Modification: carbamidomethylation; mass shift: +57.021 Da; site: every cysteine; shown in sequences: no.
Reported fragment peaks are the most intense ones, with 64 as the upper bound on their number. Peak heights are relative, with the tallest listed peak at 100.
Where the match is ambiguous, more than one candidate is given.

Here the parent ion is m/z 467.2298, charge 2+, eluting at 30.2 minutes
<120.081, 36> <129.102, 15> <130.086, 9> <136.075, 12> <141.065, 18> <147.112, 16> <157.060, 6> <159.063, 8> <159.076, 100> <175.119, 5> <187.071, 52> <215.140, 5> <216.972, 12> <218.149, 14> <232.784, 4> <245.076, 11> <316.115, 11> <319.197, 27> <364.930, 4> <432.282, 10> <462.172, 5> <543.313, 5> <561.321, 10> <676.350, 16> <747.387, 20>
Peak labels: 129.102 -> y1-H2O, 130.086 -> y1-NH3, 147.112 -> y1, 159.076 -> a2, 187.071 -> b2, 215.140 -> internal-IT, 218.149 -> y2, 245.076 -> internal-DE, 316.115 -> internal-ADE, 319.197 -> y3, 432.282 -> y4, 543.313 -> y5-H2O, 561.321 -> y5, 676.350 -> y6, 747.387 -> y7
Best candidate: DAADEITAK
Reliability: very high
Modified residues: none
Precursor error: -0.0 ppm
Backbone bonds with an ion: 7 of 8
Source protein: Short chain dehydrogenase/reductase (KXV57_007548, A0A9P8NIL1)
Protein positions: 95-103
Protein's organism: Aspergillus fumigatus
Precursor neutral mass: 932.445 Da
Residues the ladder does not order: D1-A2

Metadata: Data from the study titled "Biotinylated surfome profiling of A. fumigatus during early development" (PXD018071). Sample: Aspergillus fumigatus CEA10. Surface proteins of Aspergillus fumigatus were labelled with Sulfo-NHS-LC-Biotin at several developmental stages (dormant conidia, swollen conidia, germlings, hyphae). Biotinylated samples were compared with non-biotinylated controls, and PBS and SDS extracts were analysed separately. Sample details: strain: CEA10; extract: SDS buffer extract. The peptides result from digestion with trypsin. Mass spectrometer: Q Exactive HF.